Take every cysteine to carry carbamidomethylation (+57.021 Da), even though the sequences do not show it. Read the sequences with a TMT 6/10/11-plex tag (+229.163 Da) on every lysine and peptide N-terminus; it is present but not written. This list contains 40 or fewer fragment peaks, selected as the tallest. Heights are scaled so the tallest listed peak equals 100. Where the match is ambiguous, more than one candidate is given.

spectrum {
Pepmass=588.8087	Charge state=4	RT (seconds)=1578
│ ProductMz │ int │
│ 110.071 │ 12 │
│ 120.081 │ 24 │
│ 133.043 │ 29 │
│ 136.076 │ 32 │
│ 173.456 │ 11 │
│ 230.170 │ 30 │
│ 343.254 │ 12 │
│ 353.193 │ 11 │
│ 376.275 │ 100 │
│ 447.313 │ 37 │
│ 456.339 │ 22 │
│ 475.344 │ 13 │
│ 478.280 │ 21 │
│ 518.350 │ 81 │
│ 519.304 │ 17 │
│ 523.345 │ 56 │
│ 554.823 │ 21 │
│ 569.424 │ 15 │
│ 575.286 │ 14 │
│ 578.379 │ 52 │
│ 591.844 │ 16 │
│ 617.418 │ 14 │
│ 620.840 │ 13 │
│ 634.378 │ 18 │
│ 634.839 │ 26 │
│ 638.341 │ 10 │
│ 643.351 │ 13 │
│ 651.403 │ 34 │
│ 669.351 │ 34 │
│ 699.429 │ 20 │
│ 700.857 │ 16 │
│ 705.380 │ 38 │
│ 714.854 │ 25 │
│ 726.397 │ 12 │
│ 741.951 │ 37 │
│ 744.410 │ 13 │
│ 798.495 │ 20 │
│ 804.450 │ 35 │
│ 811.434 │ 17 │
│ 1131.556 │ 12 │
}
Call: LILPSHM[Oxidation]ACCLCQFK
Estimated probability: 99%
Modifications: oxidation on M7
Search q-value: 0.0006
Observed mass: 2351.206 Da
Order taken from the database: P4-M7
Ions assigned:
ion	m/z
Imm-H	110.071
Imm-F	120.081
Imm-C(cam)	133.043
whole tag	230.170
b1	343.254
y1	376.275
b2	456.339
b7++	519.304
y2	523.345
b8++	554.823
b3	569.424
y3-NH3	634.378
b9++	634.839
y3	651.403
b10++	714.854
y4	811.434

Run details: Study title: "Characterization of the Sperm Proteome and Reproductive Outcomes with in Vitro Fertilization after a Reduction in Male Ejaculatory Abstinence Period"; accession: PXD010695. Sample from Homo sapiens. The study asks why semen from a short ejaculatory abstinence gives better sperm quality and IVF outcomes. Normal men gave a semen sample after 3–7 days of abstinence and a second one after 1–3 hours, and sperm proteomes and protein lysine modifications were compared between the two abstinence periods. Conditions of this sample: material: sperm from semen; clinical group: normal. Digestion of the proteins employed trypsin. The peptide ions were fragmented by HCD; the mass spectrometer was Orbitrap Fusion.